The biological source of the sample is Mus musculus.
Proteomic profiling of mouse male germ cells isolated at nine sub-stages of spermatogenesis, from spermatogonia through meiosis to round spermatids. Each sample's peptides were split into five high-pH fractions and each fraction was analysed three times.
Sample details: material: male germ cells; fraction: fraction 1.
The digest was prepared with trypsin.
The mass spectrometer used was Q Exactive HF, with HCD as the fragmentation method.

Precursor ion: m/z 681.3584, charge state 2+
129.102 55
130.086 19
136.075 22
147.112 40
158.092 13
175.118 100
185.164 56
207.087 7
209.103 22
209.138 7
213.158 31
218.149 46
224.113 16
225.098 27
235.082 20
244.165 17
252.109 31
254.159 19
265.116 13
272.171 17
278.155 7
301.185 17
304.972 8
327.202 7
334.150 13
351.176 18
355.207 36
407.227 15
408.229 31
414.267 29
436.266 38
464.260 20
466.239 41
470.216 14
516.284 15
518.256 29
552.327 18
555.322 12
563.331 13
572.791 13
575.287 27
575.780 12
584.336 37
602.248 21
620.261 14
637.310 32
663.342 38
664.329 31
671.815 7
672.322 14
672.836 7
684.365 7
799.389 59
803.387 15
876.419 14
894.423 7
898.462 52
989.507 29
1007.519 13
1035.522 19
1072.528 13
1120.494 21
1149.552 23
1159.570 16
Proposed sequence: IVNHVDESLHAK (99%)
Modifications: none | Elemental formula: C59H96N18O19 | Explained intensity: 46% | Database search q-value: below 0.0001 | Protein: Integrator complex assembly factor BRAT1 (Brat1, Q8C3R1) | Species: Mus musculus | Measured neutral mass: 1360.702 Da | Order taken from the database: I1-V2
Assignments: 147.112 y1, 218.149 y2, 355.207 y3, 555.322 y5, 684.365 y6, 799.389 y7, 898.462 y8, 1035.522 y9, 518.256 y9²⁺, 1149.552 y10, 575.287 y10²⁺, 213.158 b2, 327.202 b3, 464.260 b4, 563.331 b5, 894.423 b8, 1007.519 b9, 572.791 b10²⁺, 129.102 y1-H2O, 130.086 y1-NH3, 876.419 b8-H2O, 989.507 b9-H2O, 185.164 a2, 436.266 a4, 672.836 precursor-NH3²⁺, 351.176 int(VNH)